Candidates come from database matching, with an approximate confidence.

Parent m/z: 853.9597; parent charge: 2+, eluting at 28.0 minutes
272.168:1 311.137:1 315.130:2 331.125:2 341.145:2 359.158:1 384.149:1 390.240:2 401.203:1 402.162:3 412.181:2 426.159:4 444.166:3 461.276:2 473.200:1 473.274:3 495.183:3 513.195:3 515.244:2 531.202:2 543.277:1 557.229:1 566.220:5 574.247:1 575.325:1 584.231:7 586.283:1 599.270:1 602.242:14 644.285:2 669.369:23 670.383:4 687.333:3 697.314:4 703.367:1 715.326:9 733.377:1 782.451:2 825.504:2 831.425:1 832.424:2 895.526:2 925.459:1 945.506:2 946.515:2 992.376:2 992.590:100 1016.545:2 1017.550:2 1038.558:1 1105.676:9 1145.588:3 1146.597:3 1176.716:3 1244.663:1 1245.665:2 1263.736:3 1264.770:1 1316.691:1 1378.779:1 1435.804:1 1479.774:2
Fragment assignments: {"y2": 272.17, "b4-H2O": 311.14, "AAGD internal": 315.13, "AGDS internal": 331.13, "b5-H2O": 426.16, "b5": 444.17, "b6-H2O": 513.20, "b6": 531.20, "a7": 574.25, "b7-H2O": 584.23, "b7": 602.24, "y7": 669.37, "a8": 687.33, "b8-H2O": 697.31, "b8": 715.33, "y8": 782.45, "y9": 895.53, "b10": 925.46, "y10": 992.59, "b11": 1038.56, "y11": 1105.68, "y12": 1176.72, "y13": 1263.74, "y14": 1378.78, "y15": 1435.80}
Sequence: EAAGDSAIPLIPATGAPR [confident, 99%]
Modified residues: none
Elemental formula: C74H123N21O25
Theoretical neutral mass: 1705.8999 Da
Mass error: +2.9 ppm
Share of listed intensity explained: 74%
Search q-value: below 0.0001
Source protein: Alkaline phosphatase (MXAN_1389, Q1DCH7)
Residues: 468-485
Protein's organism: Myxococcus xanthus
Observed mass: 1705.905 Da
Further peaks fit a co-eluting peptide: IIYAVEALQETPAASK (2+), giving b3 390.24, b4 461.28, y5 473.27, y7 703.37, y8 831.43

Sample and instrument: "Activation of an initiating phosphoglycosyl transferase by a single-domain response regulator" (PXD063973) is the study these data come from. Organism: Myxococcus xanthus DK 1622. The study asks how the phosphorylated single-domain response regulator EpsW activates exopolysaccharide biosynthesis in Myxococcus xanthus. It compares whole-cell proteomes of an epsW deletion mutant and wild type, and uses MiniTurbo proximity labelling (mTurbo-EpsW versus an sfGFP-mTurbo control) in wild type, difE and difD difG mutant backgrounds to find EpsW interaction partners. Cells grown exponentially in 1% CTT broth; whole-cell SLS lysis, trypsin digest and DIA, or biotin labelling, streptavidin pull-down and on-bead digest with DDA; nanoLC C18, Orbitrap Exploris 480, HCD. Sample details: strain: DK1622 background; material: cells. Proteins were subjected to digestion with trypsin. Instrument used: Orbitrap Exploris 480. Fragmentation used: HCD.